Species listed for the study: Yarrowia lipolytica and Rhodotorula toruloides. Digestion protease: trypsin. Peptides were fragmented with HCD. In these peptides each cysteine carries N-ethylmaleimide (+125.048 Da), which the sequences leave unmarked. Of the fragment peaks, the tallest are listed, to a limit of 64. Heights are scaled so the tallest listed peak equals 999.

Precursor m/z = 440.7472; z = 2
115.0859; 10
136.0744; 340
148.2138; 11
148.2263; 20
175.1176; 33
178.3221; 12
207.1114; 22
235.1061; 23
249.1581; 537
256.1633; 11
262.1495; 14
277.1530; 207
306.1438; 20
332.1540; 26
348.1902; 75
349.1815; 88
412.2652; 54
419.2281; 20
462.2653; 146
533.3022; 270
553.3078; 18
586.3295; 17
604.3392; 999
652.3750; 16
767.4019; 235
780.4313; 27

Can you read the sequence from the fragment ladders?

Precursor record: m/z 440.7472 | charge 2+ | neutral mass 879.480 Da.

Start at 19.018 (water plus a proton) and follow the y series from the C-terminus:
y1 175.1176: +156.0998 = R
y2 262.1495: +87.0319 = S
y3 349.1815: +87.0320 = S
y4 462.2653: +113.0838 = L/I
y5 533.3022: +71.0369 = A
y6 604.3392: +71.0370 = A
y7 767.4019: +163.0627 = Y
From the final y ion to the full peptide (MH+): 113.09 = L/I

From the N-terminus, the b series, with one proton (1.007) as its origin:
b2 277.1530: +276.1457 = possibly L/I + Y (order not shown)
b3 348.1902: +71.0372 = A
b4 419.2281: +71.0379 = A

Matched to LYAAISSR, 879.481 Da calc. Caveat: nothing in these steps tells L from I.

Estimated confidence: 0.99
Peak identities:
175.1176	y1
262.1495	y2
349.1815	y3
462.2653	y4
533.3022	y5
604.3392	y6
767.4019	y7
277.1530	b2
348.1902	b3
419.2281	b4
332.1540	y3-17
586.3295	y6-18
249.1581	a2
207.1114	internal-YA-28
235.1061	internal-YA
256.1633	internal-AAI
306.1438	internal-YAA
136.0744	Y immonium